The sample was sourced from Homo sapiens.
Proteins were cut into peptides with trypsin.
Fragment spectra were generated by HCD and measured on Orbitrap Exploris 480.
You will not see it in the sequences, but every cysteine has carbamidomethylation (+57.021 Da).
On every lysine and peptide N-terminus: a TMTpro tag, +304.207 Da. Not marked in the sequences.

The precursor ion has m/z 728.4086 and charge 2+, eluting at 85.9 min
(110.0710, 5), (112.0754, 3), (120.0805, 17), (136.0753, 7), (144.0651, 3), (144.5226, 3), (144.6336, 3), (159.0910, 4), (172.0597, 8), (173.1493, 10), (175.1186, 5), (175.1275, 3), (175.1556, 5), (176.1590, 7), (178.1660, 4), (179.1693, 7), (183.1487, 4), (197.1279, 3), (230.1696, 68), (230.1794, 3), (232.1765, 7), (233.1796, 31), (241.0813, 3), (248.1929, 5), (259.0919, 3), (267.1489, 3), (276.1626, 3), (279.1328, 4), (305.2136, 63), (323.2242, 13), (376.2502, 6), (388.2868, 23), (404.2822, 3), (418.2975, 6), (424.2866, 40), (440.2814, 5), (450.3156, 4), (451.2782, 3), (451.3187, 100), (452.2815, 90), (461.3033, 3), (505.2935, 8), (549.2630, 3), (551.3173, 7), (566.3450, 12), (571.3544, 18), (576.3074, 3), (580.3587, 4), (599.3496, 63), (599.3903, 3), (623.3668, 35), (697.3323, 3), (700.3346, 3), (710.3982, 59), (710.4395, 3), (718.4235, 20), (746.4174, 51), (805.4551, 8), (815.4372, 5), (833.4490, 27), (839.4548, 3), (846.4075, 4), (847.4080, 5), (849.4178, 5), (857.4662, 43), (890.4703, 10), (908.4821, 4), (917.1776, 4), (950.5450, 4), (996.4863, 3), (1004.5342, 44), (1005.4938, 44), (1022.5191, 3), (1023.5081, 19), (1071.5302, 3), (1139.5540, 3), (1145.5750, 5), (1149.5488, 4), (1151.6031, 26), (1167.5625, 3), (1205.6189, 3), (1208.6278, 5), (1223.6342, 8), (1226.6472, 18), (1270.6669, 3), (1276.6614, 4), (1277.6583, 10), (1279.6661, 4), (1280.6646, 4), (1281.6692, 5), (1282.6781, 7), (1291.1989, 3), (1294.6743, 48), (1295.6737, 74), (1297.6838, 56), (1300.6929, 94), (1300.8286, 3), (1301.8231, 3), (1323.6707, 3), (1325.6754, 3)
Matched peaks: 451.3187 y1 +K; 566.3450 y2 +D; 623.3668 y3 +G; 710.3982 y4 +S; 857.4662 y5 +F; 1004.5342 y6 +F; 452.2815 b1 +F; 599.3496 b2 +F; 746.4174 b3 +F; 833.4490 b4 +S; 890.4703 b5 +G; 1005.4938 b6 +D; 839.4548 y5-H2O; 815.4372 b4-H2O; 424.2866 a1; 571.3544 a2; 718.4235 a3; 805.4551 a4; 120.0805 imm. F; 305.2136 whole tag
Top hit: FFFSGDK
Confidence in the match: 0.99
Other contenders: none
Monoisotopic mass: 1454.8055 Da; Bond coverage: 6 of 6; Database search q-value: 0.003; Measured neutral mass: 1454.803 Da; Specificity: one end was not made by the enzyme; Order not shown by the fragments: none